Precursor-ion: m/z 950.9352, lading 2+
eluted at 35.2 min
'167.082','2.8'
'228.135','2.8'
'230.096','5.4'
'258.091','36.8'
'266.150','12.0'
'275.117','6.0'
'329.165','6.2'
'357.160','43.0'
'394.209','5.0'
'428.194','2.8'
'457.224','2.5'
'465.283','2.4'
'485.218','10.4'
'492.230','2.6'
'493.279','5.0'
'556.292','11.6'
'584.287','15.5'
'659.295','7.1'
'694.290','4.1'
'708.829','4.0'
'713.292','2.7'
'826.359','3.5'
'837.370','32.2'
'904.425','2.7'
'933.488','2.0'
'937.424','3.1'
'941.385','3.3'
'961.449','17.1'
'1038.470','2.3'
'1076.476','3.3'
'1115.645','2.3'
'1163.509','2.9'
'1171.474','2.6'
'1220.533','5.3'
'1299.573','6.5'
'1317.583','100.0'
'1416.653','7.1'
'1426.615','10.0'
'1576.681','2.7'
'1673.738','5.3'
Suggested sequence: AGVPC[Carbamidomethyl]VPGSDGPLSDDTEK
P(correct): 99%
PTMs: carbamidomethylation on C5
Molecular formula: C78H125N21O32S
Share of listed intensity explained: 82%
Bonds covered: 11 of 18
Observed mass: 1899.856 Da
Residues the ladder does not order: A1-V3, P12-L13, S14-D15, D16-K19
Ions assigned: 228.14: b(3)+, 230.10: internal PC[Carbamidomethyl]-CO, 258.09: internal PC[Carbamidomethyl], 357.16: internal VPC[Carbamidomethyl], 457.22: a(5)+, 485.22: b(5)+, 492.23: y(4)+, 556.29: a(6)+, 584.29: b(6)+, 659.30: y(13)++, 694.29: y(6)+, 708.83: y(14)++, 837.37: y(16)++, 904.43: y(8)+, 961.45: y(9)+, 1076.48: y(10)+, 1163.51: y(11)+, 1220.53: y(12)+, 1299.57: y(13)-H2O+, 1317.58: y(13)+, 1416.65: y(14)+, 1576.68: y(15)+, 1673.74: y(16)+

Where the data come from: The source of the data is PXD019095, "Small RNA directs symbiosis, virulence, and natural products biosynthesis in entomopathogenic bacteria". The biological material was derived from Photorhabdus laumondii. Digestion enzyme: trypsin. Data acquired on Q Exactive.